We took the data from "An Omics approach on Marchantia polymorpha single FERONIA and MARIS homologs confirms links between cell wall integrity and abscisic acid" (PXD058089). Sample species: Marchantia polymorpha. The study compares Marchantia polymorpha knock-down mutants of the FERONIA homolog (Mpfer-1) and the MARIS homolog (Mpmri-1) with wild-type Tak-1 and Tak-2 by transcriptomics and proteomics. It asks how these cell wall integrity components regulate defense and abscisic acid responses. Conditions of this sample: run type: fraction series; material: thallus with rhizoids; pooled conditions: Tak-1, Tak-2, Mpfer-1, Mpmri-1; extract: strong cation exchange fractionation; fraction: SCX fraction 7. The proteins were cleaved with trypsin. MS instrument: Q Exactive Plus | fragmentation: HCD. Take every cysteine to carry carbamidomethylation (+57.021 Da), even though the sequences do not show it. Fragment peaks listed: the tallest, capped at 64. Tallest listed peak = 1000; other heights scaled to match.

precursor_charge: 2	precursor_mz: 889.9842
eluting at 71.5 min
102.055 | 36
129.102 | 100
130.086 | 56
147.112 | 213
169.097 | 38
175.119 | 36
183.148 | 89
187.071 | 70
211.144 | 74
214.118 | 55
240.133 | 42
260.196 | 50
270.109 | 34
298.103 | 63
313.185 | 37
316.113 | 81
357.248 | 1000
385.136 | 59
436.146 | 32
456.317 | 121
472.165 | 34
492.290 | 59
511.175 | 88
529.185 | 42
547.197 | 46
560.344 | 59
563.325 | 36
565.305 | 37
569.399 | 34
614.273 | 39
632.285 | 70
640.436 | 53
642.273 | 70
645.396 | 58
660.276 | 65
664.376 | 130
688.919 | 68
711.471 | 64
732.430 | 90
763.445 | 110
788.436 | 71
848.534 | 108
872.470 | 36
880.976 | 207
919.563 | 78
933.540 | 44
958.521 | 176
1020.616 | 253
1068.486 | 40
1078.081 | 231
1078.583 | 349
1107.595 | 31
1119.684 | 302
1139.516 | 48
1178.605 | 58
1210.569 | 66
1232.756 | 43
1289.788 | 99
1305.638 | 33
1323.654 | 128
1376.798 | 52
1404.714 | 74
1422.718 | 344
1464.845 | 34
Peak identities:
- 147.112: y1
- 260.196: y2
- 357.248: y3
- 456.317: y4
- 569.399: y5
- 640.436: y6
- 711.471: y7
- 848.534: y8
- 919.563: y9
- 1020.616: y10
- 1119.684: y11
- 560.344: y11^2+
- 1232.756: y12
- 1289.788: y13
- 645.396: y13^2+
- 688.919: y14^2+
- 732.430: y15^2+
- 187.071: b2
- 316.113: b3
- 547.197: b6
- 660.276: b7
- 1068.486: b11
- 1210.569: b13
- 1323.654: b14
- 1422.718: b15
- 129.102: y1-H2O
- 130.086: y1-NH3
- 788.436: y16-NH3^2+
- 298.103: b3-H2O
- 385.136: b4-H2O
- 472.165: b5-H2O
- 529.185: b6-H2O
- 642.273: b7-H2O
- 1305.638: b14-H2O
- 1404.714: b15-H2O
- 102.055: a1
- 632.285: a7
- 880.976: precursor-H2O^2+
- 183.148: internal PL-CO
- 211.144: internal PL
Sequence: EGESSGIVTAHAALVPLK
Match probability: 0.99
Could also be: none
PTMs: none
Elemental formula: C78H131N21O26
Share of listed intensity explained: 72%
Bond coverage: 16 of 17
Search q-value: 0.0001
Protein: glutamate--tRNA ligase (AXG93_1923s1220, A0A176VFJ1)
Location: 564-581
Taxon: Marchantia polymorpha
Stretches of unproven order: E1-G2